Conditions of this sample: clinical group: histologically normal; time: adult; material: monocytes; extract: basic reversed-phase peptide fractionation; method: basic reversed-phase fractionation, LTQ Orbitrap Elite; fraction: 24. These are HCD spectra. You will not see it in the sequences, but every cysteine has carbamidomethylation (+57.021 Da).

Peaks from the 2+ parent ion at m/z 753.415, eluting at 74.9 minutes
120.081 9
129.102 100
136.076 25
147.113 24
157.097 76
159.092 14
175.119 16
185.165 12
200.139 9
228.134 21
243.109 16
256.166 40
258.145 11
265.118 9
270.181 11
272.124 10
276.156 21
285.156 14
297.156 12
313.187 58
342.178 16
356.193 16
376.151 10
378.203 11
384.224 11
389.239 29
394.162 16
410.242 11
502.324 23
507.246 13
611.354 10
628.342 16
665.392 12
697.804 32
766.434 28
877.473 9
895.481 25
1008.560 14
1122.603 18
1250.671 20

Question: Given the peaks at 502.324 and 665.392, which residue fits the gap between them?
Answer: Gap of 163.068 observed, consistent with residue mass 163.063 for tyrosine (Y).

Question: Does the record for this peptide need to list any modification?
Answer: Yes, report carbamylation on the N-terminus.

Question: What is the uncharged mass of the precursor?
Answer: First m/z − 1.00728, then × 2: 1504.815 Da.

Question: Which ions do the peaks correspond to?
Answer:
y_1 +K: 147.113
y_2 +E: 276.156
y_3 +L: 389.239
y_4 +L: 502.324
y_5 +Y: 665.392
y_6 +T: 766.434
y_7 +E: 895.481
y_8 +I: 1008.560
y_9 +N: 1122.603
y_11 +GA: 1250.671
b_1 +[Carbamyl]-I: 157.097
b_2 +V: 256.166
b_3 +G: 313.187
b_4 +A: 384.224
b_6 +NI: 611.354
y_2-H2O: 258.145
y_7-H2O: 877.473
a_1: 129.102
internal NI-CO: 200.139
internal NI: 228.134
internal GAN: 243.109
internal TY: 265.118
internal VGAN: 342.178
internal GANI: 356.193
internal ETY-H2O: 376.151
internal TYL: 378.203
internal ETY: 394.162
internal IETY: 507.246
Y immonium: 136.076

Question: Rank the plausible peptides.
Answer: {"[Carbamyl]-IVGANIETYLLEK": "high"}